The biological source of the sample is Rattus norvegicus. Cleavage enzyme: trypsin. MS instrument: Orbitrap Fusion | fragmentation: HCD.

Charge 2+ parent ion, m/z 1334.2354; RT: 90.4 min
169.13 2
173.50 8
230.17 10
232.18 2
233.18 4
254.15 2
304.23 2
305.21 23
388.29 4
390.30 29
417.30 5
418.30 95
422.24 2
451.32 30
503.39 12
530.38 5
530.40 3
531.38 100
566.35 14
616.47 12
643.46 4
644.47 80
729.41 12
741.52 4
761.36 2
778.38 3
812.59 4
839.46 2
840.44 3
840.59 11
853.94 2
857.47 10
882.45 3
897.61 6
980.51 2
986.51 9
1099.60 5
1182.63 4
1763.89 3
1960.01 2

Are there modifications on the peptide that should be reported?
Yes, the peptide is modified: a TMTpro tag on the N-terminus, oxidation on M13 and a TMTpro tag on K19.

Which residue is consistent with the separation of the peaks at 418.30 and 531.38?
That is a gap of 113.08, so it matches leucine or isoleucine (L/I) (residue mass 113.08).

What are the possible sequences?
#1 [TMTpro]-LILPVGPAGGNQM[Oxidation]LEQYDK[TMTpro]: very strong, 99%

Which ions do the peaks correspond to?
451.32,y1
566.35,y2
729.41,y3
857.47,y4
986.51,y5
1099.60,y6
418.30,b1
531.38,b2
644.47,b3
741.52,b4
840.59,b5
897.61,b6
839.46,y4-H2O
840.44,y4-NH3
1182.63,y7-CH4SO
1763.89,y14-CH4SO
1960.01,y16-CH4SO
390.30,a1
503.39,a2
616.47,a3
812.59,a5
254.15,internal PVG
422.24,internal PVGPA
305.21,whole tag

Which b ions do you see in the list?
b1, b2, b3, b4, b5 and b6.

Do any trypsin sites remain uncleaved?
No.